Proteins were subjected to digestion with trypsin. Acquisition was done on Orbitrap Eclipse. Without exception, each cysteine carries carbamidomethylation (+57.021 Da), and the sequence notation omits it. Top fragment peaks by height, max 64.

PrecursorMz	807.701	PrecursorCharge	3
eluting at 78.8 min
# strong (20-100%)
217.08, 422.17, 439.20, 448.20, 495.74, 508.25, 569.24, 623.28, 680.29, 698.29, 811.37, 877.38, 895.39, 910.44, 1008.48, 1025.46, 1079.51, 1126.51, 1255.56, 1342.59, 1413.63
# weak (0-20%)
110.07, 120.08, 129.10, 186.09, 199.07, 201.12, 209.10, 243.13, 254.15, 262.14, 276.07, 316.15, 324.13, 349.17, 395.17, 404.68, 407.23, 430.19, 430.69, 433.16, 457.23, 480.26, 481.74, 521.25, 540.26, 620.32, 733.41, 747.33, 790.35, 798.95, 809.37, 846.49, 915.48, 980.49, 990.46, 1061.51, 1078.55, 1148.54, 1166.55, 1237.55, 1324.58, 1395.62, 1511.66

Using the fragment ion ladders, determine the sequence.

The neutral mass is 2420.081 Da for the 3+ precursor at m/z 807.701.

Beginning at water plus a proton (19.018), read the y ions from the C-terminus:
y2 262.14: +243.12 = possibly D + K, or R + S (order not shown)
y3 422.17: +160.03 = C(+57.02)
y4 569.24: +147.07 = F
y5 698.29: +129.05 = E
y6 811.37: +113.08 = L/I
y7 910.44: +99.07 = V
y8 1025.46: +115.02 = D
y9 1126.51: +101.05 = T
y10 1255.56: +129.05 = E
y11 1342.59: +87.03 = S
y12 1413.63: +71.04 = A
From the final y ion to the whole peptide (MH+): 1007.46 = residues not identified by this step

Start at 1.007 (a proton) and follow the b series from the N-terminus:
b2 209.10: +208.09 = possibly A + H (order not shown)
b3 324.13: +115.03 = D
b4 395.17: +71.04 = A
b5 508.25: +113.08 = L/I
b6 623.28: +115.03 = D
b? 895.39: +272.11 = residues not identified by this step
b? 1008.48: +113.09 = L/I
b? 1079.51: +71.03 = A
b? 1166.55: +87.04 = S
b? 1511.66: +345.11 = residues not identified by this step

Combined: [gap 208.09]DALD[gap 272.11]LASETDVLEFC[gap 243.12]. These steps give only the mass of each gap. Mass does not tell L from I, so L stands for either.

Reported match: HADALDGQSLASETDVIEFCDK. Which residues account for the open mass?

The gap of 208.09 is HA, calculated 208.096.
The gap of 272.11 is GQS, calculated 272.112.
The gap of 243.12 is DK, calculated 243.122.
Calculated mass 2420.080 Da; observed 2420.081 Da.

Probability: 99%
Labelled peaks:
262.14	y2
422.17	y3
569.24	y4
698.29	y5
811.37	y6
910.44	y7
1025.46	y8
1126.51	y9
1255.56	y10
1342.59	y11
1413.63	y12
209.10	b2
324.13	b3
395.17	b4
508.25	b5
623.28	b6
404.68	b8^2
895.39	b9
448.20	b9^2
1008.48	b10
1079.51	b11
540.26	b11^2
1166.55	b12
1511.66	b15
129.10	y1-18
1237.55	y10-18
1324.58	y11-18
1395.62	y12-18
790.35	b8-18
877.38	b9-18
439.20	b9-18^2
990.46	b10-18
495.74	b10-18^2
1061.51	b11-18
1148.54	b12-18
747.33	b15-18^2
480.26	a5
980.49	a10
186.09	internal-GQ
199.07	internal-SE-18
201.12	internal-SL
217.08	internal-SE
243.13	internal-IE
276.07	internal-CD
316.15	internal-TDV
433.16	internal-SETD
457.23	internal-DVIE
110.07	Imm-H
120.08	Imm-F